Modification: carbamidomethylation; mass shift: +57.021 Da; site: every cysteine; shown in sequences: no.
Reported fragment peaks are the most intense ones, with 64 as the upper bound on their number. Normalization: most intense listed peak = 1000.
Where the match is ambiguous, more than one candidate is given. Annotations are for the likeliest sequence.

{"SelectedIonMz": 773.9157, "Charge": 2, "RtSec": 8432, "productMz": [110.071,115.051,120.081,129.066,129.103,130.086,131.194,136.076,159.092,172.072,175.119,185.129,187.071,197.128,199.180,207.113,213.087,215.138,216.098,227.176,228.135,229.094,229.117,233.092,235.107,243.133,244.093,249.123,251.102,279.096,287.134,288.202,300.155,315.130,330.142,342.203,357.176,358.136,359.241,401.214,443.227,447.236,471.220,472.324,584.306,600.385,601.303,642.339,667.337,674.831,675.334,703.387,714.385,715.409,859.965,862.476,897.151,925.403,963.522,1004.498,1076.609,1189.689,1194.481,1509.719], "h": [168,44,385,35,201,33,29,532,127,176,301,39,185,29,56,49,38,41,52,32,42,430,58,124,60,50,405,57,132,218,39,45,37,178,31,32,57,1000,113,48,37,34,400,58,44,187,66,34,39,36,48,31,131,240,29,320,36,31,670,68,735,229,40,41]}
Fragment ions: {"175.12": "y(1) +R", "288.20": "y(2) +L", "359.24": "y(3) +A", "472.32": "y(4) +L", "600.39": "y(5) +Q", "715.41": "y(6) +D", "862.48": "y(7) +F", "963.52": "y(8) +T", "1076.61": "y(9) +L", "1189.69": "y(10) +I", "115.05": "b(1) +(carb)-A", "172.07": "b(2) +G", "229.09": "b(3) +G", "358.14": "b(4) +E", "471.22": "b(5) +I", "584.31": "b(6) +L", "667.34": "b(7)-H2O", "330.14": "a(4)", "443.23": "a(5)", "185.13": "internal LA", "187.07": "internal GE", "197.13": "internal LT-H2O", "199.18": "internal IL-CO", "215.14": "internal LT", "216.10": "internal DQ-CO", "227.18": "internal IL", "243.13": "internal EI", "244.09": "internal DQ", "249.12": "internal TF", "300.16": "internal GEI", "357.18": "internal DQL", "120.08": "imm(F)"}
Top hit: (carb)-AGGEILTFDQLALR
Confidence: strong
Formula: C68H111N19O22 | Precursor error: +1.1 ppm | Share of listed intensity explained: 70% | Cleavages seen: 13 of 13 | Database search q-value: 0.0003 | Protein match: Large ribosomal subunit protein uL15/eL18 domain-containing protein (NEMVEDRAFT_v1g236404, A7RJH9) | Taxon: Nematostella vectensis | Observed mass: 1545.817 Da

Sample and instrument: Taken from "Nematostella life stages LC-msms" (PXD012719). Organism: Nematostella vectensis. The protease here was trypsin. The peptide ions were fragmented by HCD; the mass spectrometer was Q Exactive.